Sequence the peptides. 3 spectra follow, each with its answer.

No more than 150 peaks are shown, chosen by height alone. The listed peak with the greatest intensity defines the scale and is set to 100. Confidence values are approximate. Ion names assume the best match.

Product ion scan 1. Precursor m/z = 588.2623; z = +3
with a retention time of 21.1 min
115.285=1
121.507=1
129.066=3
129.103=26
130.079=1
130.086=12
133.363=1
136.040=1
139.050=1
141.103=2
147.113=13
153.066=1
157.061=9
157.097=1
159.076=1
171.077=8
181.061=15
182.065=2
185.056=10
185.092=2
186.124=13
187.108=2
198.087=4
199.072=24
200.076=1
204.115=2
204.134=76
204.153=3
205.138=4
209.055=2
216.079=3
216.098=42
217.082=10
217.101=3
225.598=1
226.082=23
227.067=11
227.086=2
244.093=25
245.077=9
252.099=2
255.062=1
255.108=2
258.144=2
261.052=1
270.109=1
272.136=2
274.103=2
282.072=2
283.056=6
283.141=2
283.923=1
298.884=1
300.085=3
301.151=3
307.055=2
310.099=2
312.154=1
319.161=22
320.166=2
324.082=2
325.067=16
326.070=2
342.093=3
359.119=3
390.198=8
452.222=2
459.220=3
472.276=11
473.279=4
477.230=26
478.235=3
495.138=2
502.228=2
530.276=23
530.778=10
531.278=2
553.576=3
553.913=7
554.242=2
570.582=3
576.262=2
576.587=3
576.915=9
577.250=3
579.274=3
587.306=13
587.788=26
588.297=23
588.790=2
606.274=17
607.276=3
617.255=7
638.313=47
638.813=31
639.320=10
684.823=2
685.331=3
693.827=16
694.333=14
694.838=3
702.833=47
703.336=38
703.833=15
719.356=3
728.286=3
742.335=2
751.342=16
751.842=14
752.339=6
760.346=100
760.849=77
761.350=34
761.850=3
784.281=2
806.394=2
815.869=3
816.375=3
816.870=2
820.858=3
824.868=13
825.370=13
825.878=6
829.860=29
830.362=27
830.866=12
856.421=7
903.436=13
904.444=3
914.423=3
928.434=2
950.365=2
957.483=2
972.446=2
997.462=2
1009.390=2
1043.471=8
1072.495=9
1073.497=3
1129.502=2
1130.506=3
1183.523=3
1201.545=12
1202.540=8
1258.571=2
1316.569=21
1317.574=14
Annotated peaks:
ion	m/z
y1-H2O	129.103
y1-NH3	130.086
y1	147.113
int. PS-CO	157.097
int. SA	159.076
int. PS	185.092
y2-H2O	186.124
y2-NH3	187.108
int. TD-H2O	199.072
int. TD-H2O 13C	200.076
y2	204.134
y2 13C	205.138
a2	216.098
int. TD	217.082
a2 13C	217.101
b2-H2O	226.082
b2-NH3	227.067
b2-H2O 13C	227.086
b2	244.093
int. ED	245.077
int. DR	272.136
int. SAN(+0.98)	274.103
y3-H2O	301.151
y3	319.161
y3 13C	320.166
b3-NH3	342.093
b3	359.119
y4	390.198
y9++	452.222
y5-H2O	459.220
y5	477.230
y5 13C	478.235
int. ETDR	502.228
y10++	530.276
y10++ 13C	530.778
y10++ 13C2	531.278
y11-NH3++	579.274
y6	606.274
y6 13C	607.276
y12++	638.313
y12++ 13C	638.813
y12++ 13C2	639.320
y13-H2O++	693.827
y13-H2O++ 13C	694.333
y13-H2O++ 13C2	694.838
y13++	702.833
y13++ 13C	703.336
y13++ 13C2	703.833
y7	719.356
y14-H2O++	751.342
y14-H2O++ 13C	751.842
y14-H2O++ 13C2	752.339
y14++	760.346
y14++ 13C	760.849
y14++ 13C2	761.350
y14++ 13C3	761.850
y8	806.394
y15-H2O++	815.869
y15-H2O++ 13C	816.375
y15-H2O++ 13C2	816.870
y15++	824.868
y15++ 13C	825.370
y15++ 13C2	825.878
y9	903.436
y9 13C	904.444
Candidate: NEDETDRPSLESAN(+0.98)GK
Conf.: high, 99%
Modified residues: deamidation on N14
Chemical formula: C69H111N21O33
Explained intensity: 69%
Backbone bonds with an ion: 14 of 15
Protein match: ADP-ribosylation factor-like protein 13B (ARL13B, Q3SXY8)
Residues the ladder does not order: T5-D6

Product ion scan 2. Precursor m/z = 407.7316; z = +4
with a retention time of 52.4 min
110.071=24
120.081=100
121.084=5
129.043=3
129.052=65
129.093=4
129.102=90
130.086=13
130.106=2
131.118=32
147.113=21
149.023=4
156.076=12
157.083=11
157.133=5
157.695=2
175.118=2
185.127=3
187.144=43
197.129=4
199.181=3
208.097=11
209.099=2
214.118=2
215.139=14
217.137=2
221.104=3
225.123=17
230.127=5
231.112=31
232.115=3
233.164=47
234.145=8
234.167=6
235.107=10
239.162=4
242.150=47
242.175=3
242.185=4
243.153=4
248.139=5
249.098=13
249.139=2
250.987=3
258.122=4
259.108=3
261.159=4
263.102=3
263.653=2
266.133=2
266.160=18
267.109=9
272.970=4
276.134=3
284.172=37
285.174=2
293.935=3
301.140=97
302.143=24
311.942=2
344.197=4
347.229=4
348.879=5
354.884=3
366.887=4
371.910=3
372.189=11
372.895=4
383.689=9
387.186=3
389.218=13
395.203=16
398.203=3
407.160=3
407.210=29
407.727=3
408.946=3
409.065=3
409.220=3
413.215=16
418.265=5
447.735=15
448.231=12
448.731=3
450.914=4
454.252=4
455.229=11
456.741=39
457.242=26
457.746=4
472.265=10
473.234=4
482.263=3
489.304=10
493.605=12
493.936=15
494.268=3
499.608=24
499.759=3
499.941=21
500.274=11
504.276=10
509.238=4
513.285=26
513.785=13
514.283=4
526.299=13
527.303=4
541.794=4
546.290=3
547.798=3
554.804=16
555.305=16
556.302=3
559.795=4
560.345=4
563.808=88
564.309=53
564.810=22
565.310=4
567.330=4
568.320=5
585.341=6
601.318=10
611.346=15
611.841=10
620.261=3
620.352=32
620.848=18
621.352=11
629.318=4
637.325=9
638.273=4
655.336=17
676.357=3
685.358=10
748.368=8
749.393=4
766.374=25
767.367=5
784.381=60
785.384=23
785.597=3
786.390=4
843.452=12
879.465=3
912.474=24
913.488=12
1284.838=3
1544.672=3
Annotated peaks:
ion	m/z
Imm-H	110.071
Imm-F	120.081
Imm-F 13C	121.084
y1-H2O	129.102
y1-NH3	130.086
y1-H2O 13C	130.106
y1	147.113
int. LT-CO	187.144
int. LT-H2O	197.129
int. LT	215.139
b2-NH3	225.123
int. FL-CO	233.164
int. FL-CO 13C	234.167
b2	242.150
int. LK	242.185
b2 13C	243.153
int. QF-CO	248.139
int. EH-H2O	249.098
int. FL	261.159
y4++	263.653
y2-H2O	266.160
int. EH	267.109
int. QF	276.134
y2	284.172
y2 13C	285.174
b3-NH3	372.189
y6-H2O++	383.689
int. KEE	387.186
b3	389.218
y3-H2O	395.203
y3	413.215
y7-H2O++	447.735
y7-NH3++	448.231
y7-NH3++ 13C	448.731
y7++	456.741
y7++ 13C	457.242
y7++ 13C2	457.746
int. LKEE	500.274
y8-H2O++	504.276
int. EIEH	509.238
y8++	513.285
y8++ 13C	513.785
y8++ 13C2	514.283
y4	526.299
y4 13C	527.303
y9-H2O++	554.804
y9-H2O++ 13C	555.305
y9++	563.808
y9++ 13C	564.309
y9++ 13C2	564.810
y9++ 13C3	565.310
b5-H2O	585.341
y10-H2O++	611.346
y10++	620.352
y10++ 13C	620.848
y10++ 13C2	621.352
y5-H2O	637.325
y5	655.336
y12-NH3++	749.393
y6-H2O	766.374
y6	784.381
y6 13C	785.384
y6 13C2	786.390
y7	912.474
Candidate: LQFLTLKEEIEHK
Conf.: high, 99%
Modified residues: none
Chemical formula: C75H122N18O22
Explained intensity: 64%
Backbone bonds with an ion: 11 of 12
Protein match: Zinc finger protein 280A (ZNF280A, P59817)
Residues the ladder does not order: L1-Q2

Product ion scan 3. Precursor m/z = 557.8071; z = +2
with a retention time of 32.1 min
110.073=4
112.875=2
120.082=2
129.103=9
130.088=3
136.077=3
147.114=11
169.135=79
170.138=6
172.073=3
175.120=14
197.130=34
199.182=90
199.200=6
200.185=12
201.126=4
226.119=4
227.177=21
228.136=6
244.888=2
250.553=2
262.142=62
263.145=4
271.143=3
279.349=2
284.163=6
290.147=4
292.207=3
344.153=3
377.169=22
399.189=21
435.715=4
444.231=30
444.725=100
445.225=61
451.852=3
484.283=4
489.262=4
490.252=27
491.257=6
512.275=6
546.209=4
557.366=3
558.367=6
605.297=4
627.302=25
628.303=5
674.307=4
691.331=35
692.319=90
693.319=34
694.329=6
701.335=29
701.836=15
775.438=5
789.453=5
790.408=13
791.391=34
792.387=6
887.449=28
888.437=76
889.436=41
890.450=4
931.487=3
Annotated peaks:
ion	m/z
y1-H2O	129.103
y1-NH3	130.088
y1	147.114
int. PV-CO	169.135
int. PV-CO 13C	170.138
int. PV	197.130
a2	199.182
a2 13C	200.185
b2	227.177
y2	262.142
y2 13C	263.145
int. PVS	284.163
y3	377.169
int. PVSD	399.189
y8-H2O++	435.715
y8++	444.725
y8++ 13C	445.225
y4	490.252
y4 13C	491.257
int. PVSDI	512.275
int. PVSDIN(+0.98)	627.302
int. PVSDIN(+0.98) 13C	628.303
y6-H2O	674.307
y6	692.319
y6 13C	693.319
y6 13C2	694.329
y7	791.391
y8	888.437
y8 13C	889.436
Candidate: LIPVSDIN(+0.98)DK
Conf.: high, 99%
Modified residues: deamidation on N8
Chemical formula: C49H83N11O18
Explained intensity: 77%
Backbone bonds with an ion: 7 of 9
Protein match: Amidophosphoribosyltransferase (PPAT, Q06203)
Residues the ladder does not order: S5-D6

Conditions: The specimen is from Homo sapiens. Cleaved with trypsin. These are HCD spectra.